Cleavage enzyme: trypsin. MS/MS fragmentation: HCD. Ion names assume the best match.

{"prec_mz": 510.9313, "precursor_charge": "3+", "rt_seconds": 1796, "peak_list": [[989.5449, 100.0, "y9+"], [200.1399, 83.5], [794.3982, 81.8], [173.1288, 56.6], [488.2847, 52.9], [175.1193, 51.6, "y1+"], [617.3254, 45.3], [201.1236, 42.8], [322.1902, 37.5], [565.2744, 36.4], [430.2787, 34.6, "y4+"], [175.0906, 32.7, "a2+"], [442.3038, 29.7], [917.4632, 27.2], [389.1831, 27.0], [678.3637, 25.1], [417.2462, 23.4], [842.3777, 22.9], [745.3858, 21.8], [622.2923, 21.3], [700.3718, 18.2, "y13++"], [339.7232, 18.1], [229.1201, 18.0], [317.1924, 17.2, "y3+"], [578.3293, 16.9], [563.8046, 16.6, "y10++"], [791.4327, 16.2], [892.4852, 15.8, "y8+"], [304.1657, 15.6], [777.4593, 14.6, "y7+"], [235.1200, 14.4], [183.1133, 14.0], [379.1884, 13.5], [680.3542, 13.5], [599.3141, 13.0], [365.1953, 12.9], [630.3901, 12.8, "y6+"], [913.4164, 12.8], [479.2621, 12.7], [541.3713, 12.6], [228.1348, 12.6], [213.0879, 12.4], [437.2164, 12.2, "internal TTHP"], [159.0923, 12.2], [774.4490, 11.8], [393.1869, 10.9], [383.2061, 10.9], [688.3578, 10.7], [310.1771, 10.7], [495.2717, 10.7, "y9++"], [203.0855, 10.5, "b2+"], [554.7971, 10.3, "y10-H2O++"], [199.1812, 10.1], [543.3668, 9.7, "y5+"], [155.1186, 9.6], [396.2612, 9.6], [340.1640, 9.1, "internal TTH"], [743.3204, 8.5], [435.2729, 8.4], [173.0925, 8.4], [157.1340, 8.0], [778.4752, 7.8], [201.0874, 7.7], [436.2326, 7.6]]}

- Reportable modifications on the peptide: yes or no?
  No modification to report.

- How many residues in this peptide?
  Its length is 14 residues.

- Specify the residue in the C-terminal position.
  Arginine, i.e. R.

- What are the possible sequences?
  MATTHPDFSILAAR
Probability: 99%

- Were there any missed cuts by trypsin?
  Zero.

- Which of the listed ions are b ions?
  b2.

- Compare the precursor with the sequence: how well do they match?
  Taking 510.9293 as the calculated m/z, the error equals +3.9 ppm.